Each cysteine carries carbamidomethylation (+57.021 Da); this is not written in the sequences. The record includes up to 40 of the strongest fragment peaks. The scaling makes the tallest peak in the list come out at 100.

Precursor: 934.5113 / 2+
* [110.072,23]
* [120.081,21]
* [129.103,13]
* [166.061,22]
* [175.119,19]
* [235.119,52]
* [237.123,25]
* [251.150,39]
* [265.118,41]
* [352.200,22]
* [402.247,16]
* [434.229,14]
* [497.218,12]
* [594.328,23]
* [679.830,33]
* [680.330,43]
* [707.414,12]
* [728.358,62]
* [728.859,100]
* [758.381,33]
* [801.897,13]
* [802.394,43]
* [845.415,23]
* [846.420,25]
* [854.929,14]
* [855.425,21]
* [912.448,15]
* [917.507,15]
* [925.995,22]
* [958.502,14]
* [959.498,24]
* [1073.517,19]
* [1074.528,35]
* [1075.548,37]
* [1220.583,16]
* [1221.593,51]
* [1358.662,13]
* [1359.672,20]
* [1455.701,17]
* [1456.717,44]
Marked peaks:
| m/z | ion |
|---|---|
| 1075.548 | y10 |
| 251.150 | b2 +LH |
| 352.200 | b3 +T |
| 129.103 | y1-H2O |
| 925.995 | p-NH3++ |
| 110.072 | immonium H |
Peptide: LHTLSQIEASIATVQEK, probability 60%

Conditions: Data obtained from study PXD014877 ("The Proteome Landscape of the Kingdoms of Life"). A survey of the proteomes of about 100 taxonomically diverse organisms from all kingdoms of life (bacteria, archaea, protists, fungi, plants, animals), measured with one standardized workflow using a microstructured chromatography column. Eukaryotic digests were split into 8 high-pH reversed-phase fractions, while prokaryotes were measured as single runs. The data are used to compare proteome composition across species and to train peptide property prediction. Sample conditions: organism: Gallus gallus; fraction: high-pH fraction 7. Digestion protease: trypsin. Measured on Q Exactive (HCD).